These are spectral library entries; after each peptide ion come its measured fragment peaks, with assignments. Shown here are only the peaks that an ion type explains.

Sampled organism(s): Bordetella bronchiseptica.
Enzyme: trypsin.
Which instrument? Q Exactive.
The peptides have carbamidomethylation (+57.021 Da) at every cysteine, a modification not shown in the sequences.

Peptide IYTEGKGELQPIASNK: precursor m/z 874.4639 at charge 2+
102.055	9	immonium E
129.102	95	y1-H2O
130.086	19	y1-NH3
136.076	55	immonium Y
147.113	25	y1
183.149	16	int PI-CO
186.124	29	int GK
211.144	15	int PI
226.118	14	int QP
231.099	15	int TE
249.160	62	a2
261.157	30	y2
277.155	39	b2
288.119	12	int TEG
297.156	10	int EGK-H2O
315.168	12	int EGK
348.188	56	y3
360.193	9	b3-H2O
378.205	9	b3
419.224	49	y4
612.336	12	y6-NH3
621.345	10	y12^2
629.362	100	y6
740.401	14	y7-NH3
1056.569	32	y10
1119.566	13	b10
1241.683	11	y12
1471.779	11	y14
Probability: 0.99